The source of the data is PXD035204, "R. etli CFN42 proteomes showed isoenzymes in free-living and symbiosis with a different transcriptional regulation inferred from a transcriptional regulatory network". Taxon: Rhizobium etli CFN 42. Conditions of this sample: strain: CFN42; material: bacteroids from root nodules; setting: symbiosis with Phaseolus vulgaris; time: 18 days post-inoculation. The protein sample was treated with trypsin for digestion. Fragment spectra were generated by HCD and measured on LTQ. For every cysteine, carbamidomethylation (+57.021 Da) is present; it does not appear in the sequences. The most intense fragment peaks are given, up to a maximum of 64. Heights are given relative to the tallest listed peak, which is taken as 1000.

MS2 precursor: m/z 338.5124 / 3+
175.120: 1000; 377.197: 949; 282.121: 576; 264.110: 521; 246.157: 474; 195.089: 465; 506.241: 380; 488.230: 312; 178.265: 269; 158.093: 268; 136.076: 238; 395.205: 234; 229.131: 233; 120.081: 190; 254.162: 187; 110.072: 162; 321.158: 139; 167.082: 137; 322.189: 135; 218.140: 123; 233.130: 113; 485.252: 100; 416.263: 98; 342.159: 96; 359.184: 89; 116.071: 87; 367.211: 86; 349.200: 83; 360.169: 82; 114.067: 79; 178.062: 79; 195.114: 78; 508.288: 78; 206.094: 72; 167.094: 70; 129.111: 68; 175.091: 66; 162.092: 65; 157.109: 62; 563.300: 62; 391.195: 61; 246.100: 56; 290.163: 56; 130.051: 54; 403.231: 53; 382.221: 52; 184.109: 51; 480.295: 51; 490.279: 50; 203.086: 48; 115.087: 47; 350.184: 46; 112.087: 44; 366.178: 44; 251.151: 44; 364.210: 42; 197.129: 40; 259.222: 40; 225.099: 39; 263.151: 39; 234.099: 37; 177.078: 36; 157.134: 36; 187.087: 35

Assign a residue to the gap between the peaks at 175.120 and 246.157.
Taking the difference yields 71.037, in agreement with alanine (A), residue mass 71.037.

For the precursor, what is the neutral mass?
The neutral mass is 1012.515 Da, from (m/z − 1.00728) × 3.

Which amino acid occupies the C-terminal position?
Arginine, written R.

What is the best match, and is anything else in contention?
GHSLLEMAR
Certainty: very high

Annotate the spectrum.
175.120: y1, 377.197: y3, 282.121: b3, 264.110: b3-H2O, 246.157: y2, 195.089: b2, 506.241: y4, 488.230: y4-H2O, 158.093: y1-NH3, 395.205: b4, 229.131: y2-NH3, 110.072: immonium H, 367.211: a4, 360.169: y3-NH3, 508.288: b5, 167.094: a2, 175.091: int MA-CO, 157.109: y1-H2O, 480.295: a5, 490.279: b5-H2O, 203.086: int MA, 112.087: immonium R-NH3, 225.099: int HS, 177.078: b2-H2O

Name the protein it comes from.
Glutamate--cysteine ligase (gsh, Q2KC22), residues 384 to 392.

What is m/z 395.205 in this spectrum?
m/z 395.205 is assigned as b4, that is, the first 4 residues (GHSL), charge 1+.

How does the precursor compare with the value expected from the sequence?
Calculation gives m/z 338.5114, hence an error of +2.9 ppm.